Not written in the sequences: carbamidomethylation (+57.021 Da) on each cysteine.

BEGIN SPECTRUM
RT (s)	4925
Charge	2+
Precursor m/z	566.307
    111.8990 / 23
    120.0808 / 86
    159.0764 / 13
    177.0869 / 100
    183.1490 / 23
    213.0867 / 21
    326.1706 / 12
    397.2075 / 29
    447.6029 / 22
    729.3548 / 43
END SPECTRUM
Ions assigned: {"y2": 177.0869, "immonium F": 120.0808, "b8": 729.3548, "b4": 397.2075, "b2": 213.0867, "y2-H2O": 159.0764, "b3": 326.1706}
Best candidate: DPIAFGAGLLSA - 90%
Molecular formula: C52H82N12O16; Calculated monoisotopic mass: 1130.5972 Da; Explained intensity: 82%; Backbone bonds with an ion: 5 of 11; Termini: one end was not made by the enzyme; Order not shown by the fragments: D1-P2, F5-G8, S11-A12

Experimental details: Organism(s): Synechococcus elongatus PCC 7942 = FACHB-805. Isolated thylakoid membranes digested in-solution with trypsin (Rapigest, ammonium bicarbonate), C18 StageTip desalting; nanoLC-MS/MS on a Q Exactive in data-dependent top-10 mode; label-free quantification in Progenesis QI. Recorded for this sample: strain: PCC 7942; material: isolated thylakoid membranes; genotype: wild type; medium: BG11; treatment: growth light (40 µmol photons m-2 s-1); time: 14 days. The peptides come from proteins digested with trypsin. Instrument of acquisition: Q Exactive.